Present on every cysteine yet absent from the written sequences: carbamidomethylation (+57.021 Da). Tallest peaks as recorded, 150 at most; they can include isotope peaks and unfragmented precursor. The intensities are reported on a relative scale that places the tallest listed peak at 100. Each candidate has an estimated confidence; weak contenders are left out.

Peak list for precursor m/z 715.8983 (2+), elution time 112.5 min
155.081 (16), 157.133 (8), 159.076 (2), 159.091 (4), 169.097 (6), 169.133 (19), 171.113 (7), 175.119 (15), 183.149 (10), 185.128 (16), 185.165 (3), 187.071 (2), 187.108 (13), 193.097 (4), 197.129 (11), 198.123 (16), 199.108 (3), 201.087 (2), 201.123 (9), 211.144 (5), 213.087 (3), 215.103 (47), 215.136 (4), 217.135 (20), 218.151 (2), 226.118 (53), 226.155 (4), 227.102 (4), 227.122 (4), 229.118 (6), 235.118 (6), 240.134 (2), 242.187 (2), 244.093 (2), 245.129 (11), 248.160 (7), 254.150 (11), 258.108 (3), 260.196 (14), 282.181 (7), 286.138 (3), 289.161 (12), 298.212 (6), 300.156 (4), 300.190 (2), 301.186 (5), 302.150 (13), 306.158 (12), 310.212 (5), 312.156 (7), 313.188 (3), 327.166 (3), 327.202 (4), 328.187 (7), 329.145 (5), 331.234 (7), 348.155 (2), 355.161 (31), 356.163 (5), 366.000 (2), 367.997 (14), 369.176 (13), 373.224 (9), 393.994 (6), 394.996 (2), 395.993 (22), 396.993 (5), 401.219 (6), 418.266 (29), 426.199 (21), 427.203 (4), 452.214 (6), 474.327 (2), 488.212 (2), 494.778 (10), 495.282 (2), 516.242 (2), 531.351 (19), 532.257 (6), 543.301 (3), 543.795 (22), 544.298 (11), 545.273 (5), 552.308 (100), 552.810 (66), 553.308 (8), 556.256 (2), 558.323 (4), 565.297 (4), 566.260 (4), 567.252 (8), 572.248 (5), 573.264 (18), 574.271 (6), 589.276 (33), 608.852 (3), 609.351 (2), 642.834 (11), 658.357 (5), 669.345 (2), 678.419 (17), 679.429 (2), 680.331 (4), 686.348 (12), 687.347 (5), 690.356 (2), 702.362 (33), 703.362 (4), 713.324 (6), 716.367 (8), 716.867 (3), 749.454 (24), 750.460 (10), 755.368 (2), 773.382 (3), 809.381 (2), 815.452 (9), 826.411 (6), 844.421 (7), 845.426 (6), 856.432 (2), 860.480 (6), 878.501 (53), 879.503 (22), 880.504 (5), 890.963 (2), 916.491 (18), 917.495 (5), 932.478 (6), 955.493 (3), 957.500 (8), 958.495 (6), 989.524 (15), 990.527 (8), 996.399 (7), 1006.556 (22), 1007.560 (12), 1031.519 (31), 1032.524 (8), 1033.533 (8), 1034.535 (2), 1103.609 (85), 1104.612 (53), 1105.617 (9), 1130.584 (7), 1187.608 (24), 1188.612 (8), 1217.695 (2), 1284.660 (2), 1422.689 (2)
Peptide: VDIPQEAFISALK (99%)
Molecular formula: C66H107N15O20 | Monoisotopic mass: 1429.7817 Da | Precursor error: +0.3 ppm | Share of listed intensity explained: 50% | Bonds covered: 10 of 12 | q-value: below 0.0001 | Source protein: Elongation factor 4 (lepA, Q5LUS0) | Position in protein: 584-596 | Species: Ruegeria pomeroyi | Measured neutral mass: 1429.782 Da | Order not fixed by the main ion series: V1-D2, L12-K13
Explained peaks: 260.196 [y2] | 331.234 [y3] | 418.266 [y4] | 531.351 [y5] | 678.419 [y6] | 749.454 [y7] | 878.501 [y8] | 1006.556 [y9] | 1103.609 [y10] | 552.308 [y10(2+)] | 608.852 [y11(2+)] | 215.103 [b2] | 328.187 [b3] | 242.187 [y2-H2O] | 860.480 [y8-H2O] | 989.524 [y9-NH3] | 494.778 [y9-H2O(2+)] | 543.301 [y10-H2O(2+)] | 543.795 [y10-NH3(2+)] | 187.108 [a2] | 300.190 [a3] | 329.145 [internal-QEA] | 348.155 [internal-EAF] | 355.161 [internal-PQE] | 426.199 [internal-PQEA] | 573.264 [internal-PQEAF] | 686.348 [internal-PQEAFI] | 356.163 [internal-PQE 13C] | 427.203 [internal-PQEA 13C] | 495.282 [y9-H2O(2+) 13C] | 544.298 [y10-NH3(2+) 13C] | 552.810 [y10(2+) 13C] | 553.308 [y10(2+) 13C2] | 574.271 [internal-PQEAF 13C] | 609.351 [y11(2+) 13C] | 687.347 [internal-PQEAFI 13C] | 750.460 [y7 13C] | 879.503 [y8 13C] | 880.504 [y8 13C2] | 990.527 [y9-NH3 13C] | 1007.560 [y9 13C] | 1104.612 [y10 13C] | 1105.617 [y10 13C2]
Apparently also in the isolation window: FPGVDTILGPEMR/2 at m/z 716.37, with 175.119 [y1] | 245.129 [b2] | 302.150 [b3] | 306.158 [y2] | 401.219 [b4] | 516.242 [b5] | 532.257 [y4] | 589.276 [y5] | 702.362 [y6] | 916.491 [y8] | 1031.519 [y9] | 1130.584 [y10] | 1187.608 [y11] | 1284.660 [y12]

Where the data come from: The study covers Alteromonas macleodii and Ruegeria pomeroyi DSS-3. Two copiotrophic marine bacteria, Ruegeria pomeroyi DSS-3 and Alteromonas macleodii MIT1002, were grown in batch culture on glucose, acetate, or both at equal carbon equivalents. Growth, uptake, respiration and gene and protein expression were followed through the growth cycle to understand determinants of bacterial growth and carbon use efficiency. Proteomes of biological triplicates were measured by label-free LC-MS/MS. The protease used was trypsin. The peptides were measured on Orbitrap Fusion.